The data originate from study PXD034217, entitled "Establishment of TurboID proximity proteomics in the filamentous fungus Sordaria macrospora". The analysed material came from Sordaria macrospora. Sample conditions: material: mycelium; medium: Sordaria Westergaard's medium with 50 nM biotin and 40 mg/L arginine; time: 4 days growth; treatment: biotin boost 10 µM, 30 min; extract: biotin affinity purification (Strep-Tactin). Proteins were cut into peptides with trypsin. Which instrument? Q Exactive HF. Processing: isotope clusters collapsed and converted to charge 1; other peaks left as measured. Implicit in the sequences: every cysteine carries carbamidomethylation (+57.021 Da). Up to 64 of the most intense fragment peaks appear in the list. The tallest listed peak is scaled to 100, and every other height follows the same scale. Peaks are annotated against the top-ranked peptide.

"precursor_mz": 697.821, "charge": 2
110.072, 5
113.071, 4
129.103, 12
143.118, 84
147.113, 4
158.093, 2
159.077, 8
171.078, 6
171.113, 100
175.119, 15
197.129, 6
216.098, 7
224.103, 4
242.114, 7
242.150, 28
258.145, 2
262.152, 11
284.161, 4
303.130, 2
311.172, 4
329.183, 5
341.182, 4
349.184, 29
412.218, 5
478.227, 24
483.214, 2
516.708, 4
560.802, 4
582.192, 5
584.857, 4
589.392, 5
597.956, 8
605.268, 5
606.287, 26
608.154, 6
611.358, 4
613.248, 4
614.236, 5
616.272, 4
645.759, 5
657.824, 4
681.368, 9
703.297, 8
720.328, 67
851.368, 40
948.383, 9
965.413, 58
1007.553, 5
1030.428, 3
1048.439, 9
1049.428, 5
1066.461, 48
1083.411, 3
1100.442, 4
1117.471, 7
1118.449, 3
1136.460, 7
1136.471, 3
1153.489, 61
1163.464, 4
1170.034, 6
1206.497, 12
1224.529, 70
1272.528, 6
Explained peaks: b2 (171.113) | a2 (143.118) | y11 (1224.529) | y6 (720.328) | y10 (1153.489) | y8 (965.413) | y9 (1066.461) | y7 (851.368) | y3 (349.184) | b3 (242.150) | y5 (606.287) | y4 (478.227) | y1 (175.119) | y2 (262.152) | y8-NH3 (948.383) | y6-NH3 (703.297) | internal AS (159.077) | internal TN (216.098) | y10-NH3 (1136.460) | y9-NH3 (1049.428) | b4 (329.183) | b5-H2O (412.218) | b4-H2O (311.172) | y1-NH3 (158.093) | internal STN (303.130) | internal VAS (258.145) | y8^2 (483.214)
Assignment: AVASTNMNQESSR
Conf.: very high, 99%
Modified residues: none | Bonds covered: 11 of 12 | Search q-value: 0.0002 | Source protein: Kinesin-like protein (SMACR_04781, A0A8S9A8R2) | Taxon: Sordaria macrospora